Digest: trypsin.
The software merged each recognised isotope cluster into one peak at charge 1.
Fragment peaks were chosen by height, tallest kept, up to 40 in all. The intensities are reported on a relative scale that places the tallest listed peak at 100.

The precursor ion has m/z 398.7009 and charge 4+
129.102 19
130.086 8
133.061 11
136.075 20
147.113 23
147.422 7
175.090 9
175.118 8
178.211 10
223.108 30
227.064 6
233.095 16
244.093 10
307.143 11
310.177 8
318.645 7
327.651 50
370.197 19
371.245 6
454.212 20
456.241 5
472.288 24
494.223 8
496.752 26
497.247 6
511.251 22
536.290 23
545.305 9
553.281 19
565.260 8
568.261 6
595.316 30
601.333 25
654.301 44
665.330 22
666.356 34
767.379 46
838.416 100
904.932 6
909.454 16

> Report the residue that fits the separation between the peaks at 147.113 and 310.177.
Observed difference: 163.064. Matching residue: tyrosine (Y). Residue mass: 163.063.

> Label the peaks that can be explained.
147.113 y1; 310.177 y2; 511.251 y4; 654.301 b6; 327.651 b6++; 767.379 b7; 838.416 b8; 909.454 b9; 129.102 y1-H2O; 130.086 y1-NH3; 494.223 y4-NH3; 565.260 y5-NH3; 665.330 y6-H2O; 318.645 b6-H2O++; 496.752 b10-H2O++; 136.075 imm(Y)

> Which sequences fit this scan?
1) STGRHDIAATANSYK (0.99)